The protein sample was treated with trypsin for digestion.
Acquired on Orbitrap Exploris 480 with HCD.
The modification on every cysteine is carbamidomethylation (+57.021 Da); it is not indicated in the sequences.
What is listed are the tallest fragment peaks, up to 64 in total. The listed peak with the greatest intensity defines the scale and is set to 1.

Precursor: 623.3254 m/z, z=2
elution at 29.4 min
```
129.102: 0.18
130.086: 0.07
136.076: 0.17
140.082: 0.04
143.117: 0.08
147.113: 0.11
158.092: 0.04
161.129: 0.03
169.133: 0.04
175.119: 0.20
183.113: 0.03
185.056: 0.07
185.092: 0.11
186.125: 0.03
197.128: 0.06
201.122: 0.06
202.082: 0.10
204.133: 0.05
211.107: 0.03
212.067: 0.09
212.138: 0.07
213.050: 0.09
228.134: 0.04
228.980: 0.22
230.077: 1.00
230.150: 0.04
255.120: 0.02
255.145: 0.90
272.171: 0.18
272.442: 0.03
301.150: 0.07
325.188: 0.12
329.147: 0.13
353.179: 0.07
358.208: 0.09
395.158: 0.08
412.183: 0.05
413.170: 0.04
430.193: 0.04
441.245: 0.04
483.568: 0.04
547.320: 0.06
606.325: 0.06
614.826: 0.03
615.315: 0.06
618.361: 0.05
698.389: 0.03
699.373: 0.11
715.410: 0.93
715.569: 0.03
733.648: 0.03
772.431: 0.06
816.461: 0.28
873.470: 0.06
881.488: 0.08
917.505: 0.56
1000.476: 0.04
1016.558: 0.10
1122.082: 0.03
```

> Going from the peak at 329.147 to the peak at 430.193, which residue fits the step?
With a residue mass of 101.048, threonine (T) matches the gap of 101.046.

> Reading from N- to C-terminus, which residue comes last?
Arginine [R].

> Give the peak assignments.
ion	m/z
b2+	230.077
y7+	715.410
y9+	917.505
y8+	816.461
y1+	175.119
b3+	329.147
a2+	202.082
b2-NH3+	213.050
b2-H2O+	212.067
y7++	358.208
a3+	301.150
int(VT)	201.122
y5+	547.320
b4-H2O+	412.183
y6+	618.361
b4-NH3+	413.170
b4+	430.193
y1-NH3+	158.092
y7-NH3+	698.389
int(VT-H2O)	183.113

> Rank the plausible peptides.
DNVTTPAGTTIR [0.99]

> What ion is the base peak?
What appears at m/z 230.077 is b2+, namely the first 2 residues (DN), charge 1+.